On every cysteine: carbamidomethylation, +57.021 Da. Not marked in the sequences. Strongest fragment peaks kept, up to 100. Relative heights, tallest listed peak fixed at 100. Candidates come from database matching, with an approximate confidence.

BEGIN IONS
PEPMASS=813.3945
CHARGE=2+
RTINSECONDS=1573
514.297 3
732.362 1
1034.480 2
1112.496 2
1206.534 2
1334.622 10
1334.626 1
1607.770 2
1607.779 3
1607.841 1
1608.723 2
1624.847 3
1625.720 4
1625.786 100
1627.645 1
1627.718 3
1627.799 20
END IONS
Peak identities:
| m/z | ion |
|---|---|
| 514.297 | y4 |
| 1034.480 | y8 |
| 1206.534 | y10 |
| 1334.622 | y11 |
| 1112.496 | b9 |
| 1625.786 | prec |
Possible sequences:
* YKKGDEEFDLPQ(+0.98)R - 0.85
* anything else - 0.15
Modifications: deamidation on Q12 | Molecular formula: C72H108N18O25 | Calculated monoisotopic mass: 1624.7733 Da | Precursor error: +0.7 ppm | Bonds covered: 4 of 12 | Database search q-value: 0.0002 | Residues whose order the peaks leave open: Y1-K2, G4-D5, E6-D9, L10-R13

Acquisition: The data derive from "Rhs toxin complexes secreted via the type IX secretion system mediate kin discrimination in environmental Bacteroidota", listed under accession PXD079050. Organism: Chryseobacterium nematophagum. The sample: material: culture supernatant (secreted proteins); time: overnight culture; extract: TCA precipitation. Proteolysis was carried out with trypsin. Data were collected on timsTOF HT.